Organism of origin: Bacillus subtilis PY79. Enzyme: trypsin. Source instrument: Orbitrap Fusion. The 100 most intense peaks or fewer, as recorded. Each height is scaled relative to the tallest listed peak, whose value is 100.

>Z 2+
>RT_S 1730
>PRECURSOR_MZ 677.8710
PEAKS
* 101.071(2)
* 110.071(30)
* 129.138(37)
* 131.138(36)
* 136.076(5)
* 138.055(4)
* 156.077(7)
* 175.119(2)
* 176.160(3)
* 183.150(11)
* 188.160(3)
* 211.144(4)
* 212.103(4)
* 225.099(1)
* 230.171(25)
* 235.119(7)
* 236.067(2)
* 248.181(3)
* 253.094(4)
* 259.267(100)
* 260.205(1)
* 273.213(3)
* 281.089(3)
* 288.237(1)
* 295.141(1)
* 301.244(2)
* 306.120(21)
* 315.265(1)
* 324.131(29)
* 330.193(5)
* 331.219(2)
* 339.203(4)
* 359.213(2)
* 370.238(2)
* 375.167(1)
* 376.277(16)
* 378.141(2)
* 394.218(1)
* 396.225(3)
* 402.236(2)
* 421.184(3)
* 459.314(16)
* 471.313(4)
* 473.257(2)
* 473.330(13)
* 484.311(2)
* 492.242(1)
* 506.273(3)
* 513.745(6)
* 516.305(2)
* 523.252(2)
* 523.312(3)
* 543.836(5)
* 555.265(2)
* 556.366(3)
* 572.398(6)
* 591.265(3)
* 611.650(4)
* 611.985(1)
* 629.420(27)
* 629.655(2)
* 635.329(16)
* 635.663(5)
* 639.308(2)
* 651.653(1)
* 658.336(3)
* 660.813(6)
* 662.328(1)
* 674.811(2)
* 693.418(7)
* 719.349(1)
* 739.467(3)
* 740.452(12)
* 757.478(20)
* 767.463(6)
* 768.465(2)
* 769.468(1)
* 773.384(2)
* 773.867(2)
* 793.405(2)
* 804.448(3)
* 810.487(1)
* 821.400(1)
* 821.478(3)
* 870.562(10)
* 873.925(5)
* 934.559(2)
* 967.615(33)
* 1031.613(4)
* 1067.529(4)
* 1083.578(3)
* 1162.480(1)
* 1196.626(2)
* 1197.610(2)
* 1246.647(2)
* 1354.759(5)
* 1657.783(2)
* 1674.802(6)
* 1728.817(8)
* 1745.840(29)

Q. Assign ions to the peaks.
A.
* 101.071 = imm(Q)
* 110.071 = imm(H)
* 129.138 = reporter
* 131.138 = reporter
* 230.171 = whole tag
* 306.120 = b3-H2O
* 324.131 = b3
* 376.277 = y1
* 421.184 = b4
* 459.314 = y2-CH4SO
* 523.312 = y2
* 572.398 = y3-CH4SO
* 629.420 = y4-CH4SO
* 662.328 = b6
* 693.418 = y4
* 719.349 = b7
* 757.478 = y5-CH4SO
* 804.448 = y5-NH3
* 821.478 = y5
* 870.562 = y6-CH4SO
* 934.559 = y6
* 967.615 = y7-CH4SO
* 1031.613 = y7

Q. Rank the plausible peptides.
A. ADHPIQGLM(+15.99)K(+229.16)
Probability: 0.99
Next best: nothing close